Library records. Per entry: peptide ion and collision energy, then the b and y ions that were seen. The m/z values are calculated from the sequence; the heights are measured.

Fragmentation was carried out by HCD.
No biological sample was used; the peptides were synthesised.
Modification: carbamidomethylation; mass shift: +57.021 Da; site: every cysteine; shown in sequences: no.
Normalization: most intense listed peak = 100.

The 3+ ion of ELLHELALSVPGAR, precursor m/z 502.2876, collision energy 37
175.12 16 y1
200.62 28 y4++
246.16 2 y2
303.18 15 y3
400.23 100 y4
493.28 9 b4
499.30 6 y5
586.33 21 y6
622.32 16 b5
699.41 4 y7
735.40 14 b6
770.45 2 y8
806.44 20 b7
919.52 2 b8
1006.56 2 b9

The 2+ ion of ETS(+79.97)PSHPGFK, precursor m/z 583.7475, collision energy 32
147.11 20 y1
231.10 6 b2
293.16 4 y5++
294.18 8 y2
351.20 10 y3
385.20 21 y7++
398.10 3 b3
448.26 100 y4
585.31 20 y5
672.35 16 y6
769.40 44 y7
936.40 3 y8

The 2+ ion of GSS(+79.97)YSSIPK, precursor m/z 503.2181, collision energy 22
145.06 16 b2
147.11 8 y1
244.17 100 y2
312.06 11 b3
357.25 6 y3
431.19 4 y7++
444.28 9 y4
474.71 8 y8++
531.31 40 y5
562.15 3 b5
649.19 2 b6
694.38 24 y6
762.27 7 b7
861.38 31 y7

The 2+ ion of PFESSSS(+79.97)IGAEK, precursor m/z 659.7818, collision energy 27
147.11 28 y1
245.13 100 b2
276.16 17 y2
347.19 9 y3
374.17 61 b3
404.21 44 y4
461.20 25 b4
517.30 11 y5
771.33 9 y7
858.36 13 y8
915.35 6 b8
945.39 54 y9
1074.44 47 y10
1172.45 6 b11
1221.50 48 y11

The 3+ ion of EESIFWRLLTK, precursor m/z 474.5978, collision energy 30
147.11 10 y1
248.16 10 y2
259.09 2 b2
315.72 4 y5++
361.24 2 y3
408.76 21 y6++
474.33 2 y4
482.29 100 y7++
538.83 12 y8++
582.35 38 y9++
630.43 4 y5
646.87 4 y10++
816.51 7 y6
963.58 12 y7

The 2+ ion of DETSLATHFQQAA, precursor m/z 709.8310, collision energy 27
161.09 42 y2
245.08 100 b2
289.15 23 y3
346.12 37 b3
417.21 5 y4
433.16 15 b4
493.76 2 y9++
546.24 12 b5
565.76 20 b10++
587.80 4 y11++
617.28 8 b6
629.79 45 b11++
665.31 29 b12++
701.34 18 y6
718.33 4 b7
802.38 27 y7
855.38 15 b8
873.42 50 y8
986.51 23 y9
1002.45 19 b9
1073.54 26 y10
1130.51 61 b10
1174.59 15 y11
1258.57 20 b11

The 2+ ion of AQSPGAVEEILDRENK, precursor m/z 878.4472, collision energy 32
147.11 6 y1
200.10 31 b2
287.14 13 b3
512.25 5 b6
546.30 27 y4
573.29 5 y9++
622.83 9 y10++
658.35 6 y11++
661.33 16 y5
686.86 10 y12++
735.38 100 y13++
774.41 23 y6
778.90 38 y14++
887.49 23 y7
1016.54 27 y8
1145.58 56 y9
1244.65 29 y10
1315.69 12 y11
1372.71 18 y12
1469.76 37 y13
1556.79 17 y14

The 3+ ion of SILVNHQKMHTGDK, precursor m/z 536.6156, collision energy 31
147.11 4 y1
201.12 25 b2
262.14 2 y2
314.21 6 b3
319.16 4 y3
420.21 7 y4
541.26 7 y9++
557.27 5 y5
598.29 18 y10++
647.82 27 y11++
688.31 5 y6
704.36 100 y12++
731.37 3 b13++
760.90 2 y13++
816.40 4 y7
944.46 4 y8
1081.52 2 y9
1195.56 2 y10

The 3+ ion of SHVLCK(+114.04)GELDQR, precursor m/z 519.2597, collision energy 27
175.12 10 y1
225.10 92 b2
266.15 3 y4++
299.14 1 b5++
303.18 99 y2
324.17 52 b3
418.20 40 y3
420.21 18 b6++
437.25 36 b4
448.72 7 b7++
480.25 18 y7++
513.25 38 b8++
531.29 79 y4
560.26 32 y8++
569.79 9 b9++
597.28 31 b5
616.81 30 y9++
627.30 20 b10++
660.33 39 y5
666.34 45 y10++
717.35 100 y6
839.42 5 b6
896.44 3 b7
959.49 10 y7
1025.48 2 b8
1119.52 4 y8

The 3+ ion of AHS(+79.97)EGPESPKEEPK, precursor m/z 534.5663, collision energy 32
147.11 26 y1
209.10 88 b2
244.17 100 y2
364.20 39 y6++
407.72 15 y7++
502.25 49 y4
520.77 18 y9++
549.28 24 y10++
562.17 21 b5
613.80 16 y11++
615.25 9 b11++
630.35 9 y5
679.77 29 b12++
697.30 15 y12++
727.40 39 y6
788.26 14 b7
814.43 13 y7
875.29 10 b8
1040.53 7 y9

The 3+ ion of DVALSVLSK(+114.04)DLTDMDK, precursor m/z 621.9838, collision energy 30
147.11 26 y1
215.10 100 b2
262.14 15 y2
286.14 59 b3
393.18 11 y3
399.22 9 b4
508.21 21 y4
540.26 8 y8++
583.77 21 y9++
609.25 33 y5
640.31 54 y10++
689.85 18 y11++
722.34 14 y6
733.36 77 y12++
789.91 39 y13++
825.42 91 y14++
837.37 49 y7
1079.50 25 y8
1166.54 84 y9
1279.62 34 y10